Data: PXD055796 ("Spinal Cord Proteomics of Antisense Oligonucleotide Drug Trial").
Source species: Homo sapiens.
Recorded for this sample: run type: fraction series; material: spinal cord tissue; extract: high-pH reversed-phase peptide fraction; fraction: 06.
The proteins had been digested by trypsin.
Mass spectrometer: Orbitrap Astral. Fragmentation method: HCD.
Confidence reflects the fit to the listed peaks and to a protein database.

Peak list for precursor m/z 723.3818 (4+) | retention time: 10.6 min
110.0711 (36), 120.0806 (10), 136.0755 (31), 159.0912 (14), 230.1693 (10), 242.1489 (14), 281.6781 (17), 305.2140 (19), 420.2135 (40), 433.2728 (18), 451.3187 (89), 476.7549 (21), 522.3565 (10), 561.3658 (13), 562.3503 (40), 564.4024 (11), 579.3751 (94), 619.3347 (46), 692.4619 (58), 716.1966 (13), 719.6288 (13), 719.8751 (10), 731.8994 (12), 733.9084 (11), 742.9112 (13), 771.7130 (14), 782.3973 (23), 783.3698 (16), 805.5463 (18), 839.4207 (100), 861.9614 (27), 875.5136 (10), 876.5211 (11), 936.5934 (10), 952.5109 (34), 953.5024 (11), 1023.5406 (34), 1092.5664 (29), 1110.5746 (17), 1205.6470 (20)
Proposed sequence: [TMTpro]-QGEYGLASIC[Carbamidomethyl]NGGGGASAMLIQK[TMTpro], 99%
Chemical formula: C111[13C]14H206N30[15N]4O39S2
Calculated monoisotopic mass: 2889.4974 Da
Mass error: +0.2 ppm
Intensity explained: 70%
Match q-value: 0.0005
From protein: Acetyl-CoA acetyltransferase, mitochondrial (ACAT1, P24752)
Location: 404-426
Organism: Homo sapiens
Assignments: y1 at 451.3187; y2 at 579.3751; y3 at 692.4619; y4 at 805.5463; y5 at 936.5934; b1 at 433.2728; b3 at 619.3347; b4 at 782.3973; b5 at 839.4207; b6 at 952.5109; b7 at 1023.5406; b8 at 1110.5746; y2-H2O at 561.3658; y2-NH3 at 562.3503; y2-NH3++ at 281.6781; b8-H2O at 1092.5664; b9-H2O at 1205.6470; int. IQ at 242.1489; imm Y at 136.0755; intact tag at 305.2140